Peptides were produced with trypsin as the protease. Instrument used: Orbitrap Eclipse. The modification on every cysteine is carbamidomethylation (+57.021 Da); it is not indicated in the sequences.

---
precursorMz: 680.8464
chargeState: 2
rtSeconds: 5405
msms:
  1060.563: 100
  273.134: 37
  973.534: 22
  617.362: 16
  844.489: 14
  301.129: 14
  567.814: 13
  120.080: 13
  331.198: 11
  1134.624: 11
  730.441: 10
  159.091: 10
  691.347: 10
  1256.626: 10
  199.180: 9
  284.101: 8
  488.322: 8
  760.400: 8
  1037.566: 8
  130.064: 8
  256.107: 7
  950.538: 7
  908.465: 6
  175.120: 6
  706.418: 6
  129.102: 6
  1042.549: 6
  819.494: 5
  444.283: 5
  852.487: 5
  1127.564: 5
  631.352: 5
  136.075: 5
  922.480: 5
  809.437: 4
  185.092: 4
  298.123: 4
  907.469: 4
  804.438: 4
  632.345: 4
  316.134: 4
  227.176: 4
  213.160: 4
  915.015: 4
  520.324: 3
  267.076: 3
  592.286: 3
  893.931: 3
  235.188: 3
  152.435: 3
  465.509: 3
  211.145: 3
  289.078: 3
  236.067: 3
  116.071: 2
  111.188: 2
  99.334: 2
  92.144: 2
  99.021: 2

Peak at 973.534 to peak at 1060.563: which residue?
The two peaks differ by 87.029; this matches serine (S), residue mass 87.032.

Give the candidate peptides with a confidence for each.
NWSENIESLLR
Conf.: 0.99

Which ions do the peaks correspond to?
159.091  imm(W)
175.120  y1
273.134  a2
284.101  b2-NH3
301.129  b2
488.322  y4
617.362  y5
730.441  y6
844.489  y7
973.534  y8
1042.549  y9-H2O
1060.563  y9
Probably co-isolated: LLPSMLYVIPSK/2 at m/z 680.90, with b2 227.176, y3 331.198, y4 444.283, y6 706.418, y7 819.494, y8 950.538, y9 1037.566, y10 1134.624